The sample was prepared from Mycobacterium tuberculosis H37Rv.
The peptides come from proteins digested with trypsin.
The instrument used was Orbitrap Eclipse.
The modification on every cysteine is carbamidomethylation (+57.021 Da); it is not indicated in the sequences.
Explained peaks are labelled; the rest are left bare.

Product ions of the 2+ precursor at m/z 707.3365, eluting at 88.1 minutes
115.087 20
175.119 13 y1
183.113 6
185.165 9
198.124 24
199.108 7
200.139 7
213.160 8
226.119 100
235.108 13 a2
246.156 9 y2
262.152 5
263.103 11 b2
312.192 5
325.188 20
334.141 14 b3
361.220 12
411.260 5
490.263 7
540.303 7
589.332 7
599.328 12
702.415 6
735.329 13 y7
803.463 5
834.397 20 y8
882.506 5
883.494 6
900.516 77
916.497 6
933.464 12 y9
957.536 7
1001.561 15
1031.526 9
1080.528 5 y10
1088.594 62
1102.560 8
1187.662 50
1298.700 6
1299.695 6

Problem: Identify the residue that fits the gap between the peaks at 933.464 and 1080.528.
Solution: That is a gap of 147.064, so it matches phenylalanine (F) (residue mass 147.068).

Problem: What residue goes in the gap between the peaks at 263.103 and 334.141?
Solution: The spacing of 71.038 matches alanine (A), whose residue mass is 71.037.

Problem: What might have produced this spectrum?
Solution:
1. DFAFVVSSEADAR: 0.99

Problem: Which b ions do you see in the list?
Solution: b2 and b3.

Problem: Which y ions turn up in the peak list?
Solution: y1, y2, y7, y8, y9 and y10.